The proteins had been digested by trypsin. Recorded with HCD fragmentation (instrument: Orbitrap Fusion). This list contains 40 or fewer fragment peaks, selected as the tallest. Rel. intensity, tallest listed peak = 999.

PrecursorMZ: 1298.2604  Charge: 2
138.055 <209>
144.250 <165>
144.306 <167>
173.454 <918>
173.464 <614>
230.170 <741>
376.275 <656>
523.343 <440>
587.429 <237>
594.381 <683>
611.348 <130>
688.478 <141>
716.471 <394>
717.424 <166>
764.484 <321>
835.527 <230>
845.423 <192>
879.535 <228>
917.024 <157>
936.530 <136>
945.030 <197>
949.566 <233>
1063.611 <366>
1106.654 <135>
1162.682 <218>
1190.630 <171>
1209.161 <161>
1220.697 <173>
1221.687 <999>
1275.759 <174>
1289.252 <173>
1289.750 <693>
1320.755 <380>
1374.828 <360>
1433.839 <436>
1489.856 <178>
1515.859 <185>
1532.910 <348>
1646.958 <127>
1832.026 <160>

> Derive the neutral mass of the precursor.
The calculation (m/z − 1.00728) × 2 returns 2594.506 Da.

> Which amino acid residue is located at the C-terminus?
That is lysine (K).

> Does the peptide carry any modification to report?
Yes, the following: a TMT 6/10/11-plex tag on the N-terminus, a TMT 6/10/11-plex tag on K1 and a TMT 6/10/11-plex tag on K18.

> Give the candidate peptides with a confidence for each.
{"(+229.16)-K(+229.16)EYGGLDVLVNNAGIAFK(+229.16)": "firm, 99%"}

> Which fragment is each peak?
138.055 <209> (?)
144.250 <165> (?)
144.306 <167> (?)
173.454 <918> (?)
173.464 <614> (?)
230.170 <741> (whole tag)
376.275 <656> (y1)
523.343 <440> (y2)
587.429 <237> (b1)
594.381 <683> (y3)
611.348 <130> (?)
688.478 <141> (a2)
716.471 <394> (b2)
717.424 <166> (b9++)
764.484 <321> (y5)
835.527 <230> (y6)
845.423 <192> (?)
879.535 <228> (b3)
917.024 <157> (?)
936.530 <136> (?)
945.030 <197> (b14++)
949.566 <233> (y7)
1063.611 <366> (y8)
1106.654 <135> (b6)
1162.682 <218> (y9)
1190.630 <171> (?)
1209.161 <161> (?)
1220.697 <173> (?)
1221.687 <999> (b7)
1275.759 <174> (y10)
1289.252 <173> (precursor-H2O++)
1289.750 <693> (precursor-NH3++)
1320.755 <380> (b8)
1374.828 <360> (y11)
1433.839 <436> (b9)
1489.856 <178> (y12)
1515.859 <185> (?)
1532.910 <348> (b10)
1646.958 <127> (b11)
1832.026 <160> (b13)

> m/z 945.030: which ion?
m/z 945.030: b14++, the first 14 residues (KEYGGLDVLVNNAG), charge 2+.